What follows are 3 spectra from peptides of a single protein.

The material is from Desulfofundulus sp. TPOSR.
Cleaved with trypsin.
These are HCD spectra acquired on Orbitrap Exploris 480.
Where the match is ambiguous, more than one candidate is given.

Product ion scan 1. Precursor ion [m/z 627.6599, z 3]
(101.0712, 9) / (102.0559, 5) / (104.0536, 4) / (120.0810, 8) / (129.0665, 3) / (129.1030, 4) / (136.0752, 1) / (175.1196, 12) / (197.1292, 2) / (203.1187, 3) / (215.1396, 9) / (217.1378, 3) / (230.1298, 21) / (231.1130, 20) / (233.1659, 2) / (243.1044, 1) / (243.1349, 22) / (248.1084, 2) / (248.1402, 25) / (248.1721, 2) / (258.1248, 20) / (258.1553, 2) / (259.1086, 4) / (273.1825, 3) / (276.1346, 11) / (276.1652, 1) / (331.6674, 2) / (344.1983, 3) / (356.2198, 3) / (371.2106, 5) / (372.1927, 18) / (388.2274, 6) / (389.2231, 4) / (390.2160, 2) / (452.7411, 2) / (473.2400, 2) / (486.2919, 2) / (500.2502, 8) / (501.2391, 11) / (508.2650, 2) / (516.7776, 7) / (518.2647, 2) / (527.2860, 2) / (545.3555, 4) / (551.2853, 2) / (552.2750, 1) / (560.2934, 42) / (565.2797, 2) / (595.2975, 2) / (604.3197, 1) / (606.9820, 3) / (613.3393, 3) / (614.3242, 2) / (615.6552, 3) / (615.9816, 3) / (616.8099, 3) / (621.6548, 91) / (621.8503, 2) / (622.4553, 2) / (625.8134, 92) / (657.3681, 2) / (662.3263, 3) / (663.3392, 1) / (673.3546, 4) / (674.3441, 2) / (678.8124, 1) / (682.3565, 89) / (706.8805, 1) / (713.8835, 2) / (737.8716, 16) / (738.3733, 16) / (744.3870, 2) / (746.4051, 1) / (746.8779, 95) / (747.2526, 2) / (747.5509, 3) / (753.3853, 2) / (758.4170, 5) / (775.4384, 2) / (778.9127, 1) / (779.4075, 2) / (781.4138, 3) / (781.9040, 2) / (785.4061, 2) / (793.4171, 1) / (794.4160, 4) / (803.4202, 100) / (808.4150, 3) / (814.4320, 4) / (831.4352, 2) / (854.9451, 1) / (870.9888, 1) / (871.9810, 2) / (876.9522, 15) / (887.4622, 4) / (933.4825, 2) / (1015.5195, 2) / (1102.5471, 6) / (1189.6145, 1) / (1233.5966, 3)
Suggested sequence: QFLEIMSQETERLTR
Posterior probability: 99%
Annotated peaks:
* 101.0712 = a1
* 102.0559 = immonium E
* 104.0536 = immonium M
* 120.0810 = immonium F
* 175.1196 = y1
* 197.1292 = int. LT-H2O
* 215.1396 = int. LT
* 243.1349 = int. LE
* 248.1402 = a2
* 258.1248 = b2-H2O
* 258.1553 = y2-H2O
* 259.1086 = b2-NH3
* 273.1825 = y4++
* 276.1346 = b2
* 276.1652 = y2
* 356.2198 = int. LEI
* 371.2106 = b3-H2O
* 372.1927 = b3-NH3
* 388.2274 = y6++
* 389.2231 = b3
* 452.7411 = y7++
* 500.2502 = b4-H2O
* 501.2391 = b4-NH3
* 508.2650 = y8-NH3++
* 516.7776 = y8++
* 518.2647 = b4
* 545.3555 = y4
* 551.2853 = y9-H2O++
* 560.2934 = y9++
* 613.3393 = b5-H2O
* 614.3242 = b5-NH3
* 616.8099 = y10-H2O++
* 621.6548 = parent-H2O+++
* 625.8134 = y10++
* 657.3681 = y5-NH3
* 673.3546 = y11-H2O++
* 682.3565 = y11++
* 737.8716 = y12-H2O++
* 738.3733 = y12-NH3++
* 744.3870 = b6-H2O
* 746.8779 = y12++
* 758.4170 = y6-NH3
* 775.4384 = y6
* 794.4160 = y13-H2O++
* 803.4202 = y13++
* 876.9522 = y14++
* 887.4622 = y7-NH3
* 1015.5195 = y8-NH3
* 1102.5471 = y9-NH3
* 1233.5966 = y10-NH3

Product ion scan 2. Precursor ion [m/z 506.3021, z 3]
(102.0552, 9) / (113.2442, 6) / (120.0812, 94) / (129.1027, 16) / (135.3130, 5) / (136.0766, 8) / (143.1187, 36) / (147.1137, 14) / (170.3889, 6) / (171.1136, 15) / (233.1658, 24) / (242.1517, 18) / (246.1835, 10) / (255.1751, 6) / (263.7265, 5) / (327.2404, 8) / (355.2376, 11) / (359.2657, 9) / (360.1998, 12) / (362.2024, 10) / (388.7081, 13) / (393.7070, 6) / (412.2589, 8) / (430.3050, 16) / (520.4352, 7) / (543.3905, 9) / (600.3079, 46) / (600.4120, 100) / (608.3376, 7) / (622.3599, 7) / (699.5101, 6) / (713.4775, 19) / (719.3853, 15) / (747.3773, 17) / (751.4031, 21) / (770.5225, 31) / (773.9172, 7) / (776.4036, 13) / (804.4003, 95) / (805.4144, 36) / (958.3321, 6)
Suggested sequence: SRELGGFGIGLAIVK
Posterior probability: 99%
Annotated peaks:
* 102.0552 = immonium E
* 120.0812 = immonium F
* 129.1027 = y1-H2O
* 143.1187 = int. LG-CO
* 147.1137 = y1
* 171.1136 = int. LG
* 242.1517 = int. GLA
* 246.1835 = y2
* 355.2376 = int. IGLA
* 359.2657 = y3
* 393.7070 = b8-H2O++
* 430.3050 = y4
* 543.3905 = y5
* 600.3079 = b6
* 600.4120 = y6
* 719.3853 = a7
* 747.3773 = b7
* 770.5225 = y8
* 804.4003 = b8

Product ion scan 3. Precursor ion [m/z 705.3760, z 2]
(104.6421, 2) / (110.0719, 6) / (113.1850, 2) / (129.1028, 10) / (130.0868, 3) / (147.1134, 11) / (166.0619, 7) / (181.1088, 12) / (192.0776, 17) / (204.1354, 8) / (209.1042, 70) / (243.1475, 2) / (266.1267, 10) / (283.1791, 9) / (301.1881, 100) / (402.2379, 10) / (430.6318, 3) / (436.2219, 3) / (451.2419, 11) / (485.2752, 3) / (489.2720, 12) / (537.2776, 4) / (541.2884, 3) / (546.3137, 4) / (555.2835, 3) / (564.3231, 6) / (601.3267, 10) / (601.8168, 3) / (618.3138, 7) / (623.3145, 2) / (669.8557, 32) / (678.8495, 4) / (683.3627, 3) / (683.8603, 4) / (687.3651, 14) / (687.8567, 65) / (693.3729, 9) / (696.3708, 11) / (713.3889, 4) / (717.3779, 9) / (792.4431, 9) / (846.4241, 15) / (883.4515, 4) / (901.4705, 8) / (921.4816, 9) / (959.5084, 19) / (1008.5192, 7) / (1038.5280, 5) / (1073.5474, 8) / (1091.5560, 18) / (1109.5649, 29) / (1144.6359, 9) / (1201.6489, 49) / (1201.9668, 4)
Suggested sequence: AHGGKIEVESTPGK
Posterior probability: 99%
Annotated peaks:
* 110.0719 = immonium H
* 129.1028 = y1-H2O
* 130.0868 = y1-NH3
* 147.1134 = y1
* 181.1088 = a2
* 204.1354 = y2
* 209.1042 = b2
* 243.1475 = int. GGK
* 266.1267 = b3
* 283.1791 = y3-H2O
* 301.1881 = y3
* 402.2379 = y4
* 451.2419 = b5
* 489.2720 = y5
* 546.3137 = b6-H2O
* 555.2835 = b11++
* 564.3231 = b6
* 601.3267 = y12++
* 618.3138 = y6
* 623.3145 = b13-H2O++
* 669.8557 = y13++
* 693.3729 = b7
* 696.3708 = parent-H2O++
* 717.3779 = y7
* 792.4431 = b8
* 846.4241 = y8
* 921.4816 = b9
* 959.5084 = y9
* 1008.5192 = b10
* 1091.5560 = b11-H2O
* 1109.5649 = b11
* 1144.6359 = y11
* 1201.6489 = y12

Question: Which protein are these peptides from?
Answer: histidine kinase (SAMN02745219_00661, A0A1M6CFJ7, Desulfofundulus thermosubterraneus).

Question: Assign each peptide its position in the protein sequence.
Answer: QFLEIMSQETERLTR (273-287), SRELGGFGIGLAIVK (415-429), AHGGKIEVESTPGK (434-447).

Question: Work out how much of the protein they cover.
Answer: 44 of 463 residues, which is 10%.